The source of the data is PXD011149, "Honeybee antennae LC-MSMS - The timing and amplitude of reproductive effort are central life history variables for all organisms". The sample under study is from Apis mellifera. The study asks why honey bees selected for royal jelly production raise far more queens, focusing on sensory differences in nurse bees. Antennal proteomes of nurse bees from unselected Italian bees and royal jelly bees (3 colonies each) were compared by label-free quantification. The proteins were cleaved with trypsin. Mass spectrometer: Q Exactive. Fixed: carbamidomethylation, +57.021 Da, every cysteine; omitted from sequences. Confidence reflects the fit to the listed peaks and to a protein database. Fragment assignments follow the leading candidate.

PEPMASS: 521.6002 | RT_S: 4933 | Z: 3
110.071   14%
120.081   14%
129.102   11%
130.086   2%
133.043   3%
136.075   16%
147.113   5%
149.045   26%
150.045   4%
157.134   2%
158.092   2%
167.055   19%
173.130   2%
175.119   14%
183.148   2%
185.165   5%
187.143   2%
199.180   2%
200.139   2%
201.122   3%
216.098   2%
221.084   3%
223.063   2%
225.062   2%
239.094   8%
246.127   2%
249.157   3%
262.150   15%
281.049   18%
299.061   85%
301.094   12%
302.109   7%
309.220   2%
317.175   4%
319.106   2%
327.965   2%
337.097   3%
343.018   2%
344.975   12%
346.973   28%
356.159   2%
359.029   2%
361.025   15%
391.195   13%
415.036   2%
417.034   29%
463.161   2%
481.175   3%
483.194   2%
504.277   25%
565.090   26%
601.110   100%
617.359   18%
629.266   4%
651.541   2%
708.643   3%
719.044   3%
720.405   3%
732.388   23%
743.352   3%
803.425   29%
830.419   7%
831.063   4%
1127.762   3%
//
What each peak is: 133.043 -> imm. C(cam) | 158.092 -> y1-NH3 | 175.119 -> y1 | 262.150 -> y2 | 301.094 -> b3-H2O | 319.106 -> b3 | 391.195 -> y3 | 504.277 -> y4 | 617.359 -> y5 | 629.266 -> b6-H2O | 732.388 -> y6 | 803.425 -> y7
Potential peptides: {"ASCINTLADLLESR": "very strong, 99%"}
Theoretical neutral mass: 1561.7770 Da; Share of listed intensity explained: 23%; Backbone bonds with an ion: 8 of 13; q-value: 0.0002; Protein: Delta-1-pyrroline-5-carboxylate synthase (LOC412948, A0A7M7MWC8); Location: 377-390